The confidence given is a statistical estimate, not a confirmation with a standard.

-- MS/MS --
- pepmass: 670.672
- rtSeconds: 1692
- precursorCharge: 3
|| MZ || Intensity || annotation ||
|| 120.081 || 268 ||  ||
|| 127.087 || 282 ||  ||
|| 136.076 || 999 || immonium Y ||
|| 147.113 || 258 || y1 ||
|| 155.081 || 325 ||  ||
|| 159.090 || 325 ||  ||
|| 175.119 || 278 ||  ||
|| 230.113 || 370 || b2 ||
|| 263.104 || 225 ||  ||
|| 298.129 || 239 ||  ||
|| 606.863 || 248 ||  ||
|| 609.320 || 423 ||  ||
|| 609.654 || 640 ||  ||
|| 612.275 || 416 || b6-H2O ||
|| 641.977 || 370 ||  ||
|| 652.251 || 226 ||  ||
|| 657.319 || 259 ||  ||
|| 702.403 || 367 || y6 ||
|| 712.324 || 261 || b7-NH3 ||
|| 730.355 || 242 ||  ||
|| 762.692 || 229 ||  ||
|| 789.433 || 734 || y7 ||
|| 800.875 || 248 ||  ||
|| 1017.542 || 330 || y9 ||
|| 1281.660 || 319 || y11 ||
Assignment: TQANNTVYTDLSVDELVK 0.90
Backbone bonds with an ion: 6 of 17 | Observed mass: 2008.994 Da

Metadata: Experimental condition: material: biological traces on historical clothing; extract: SDS-PAGE single band, trypsin digest. Digestion enzyme: trypsin. Instrument used: Orbitrap Astral.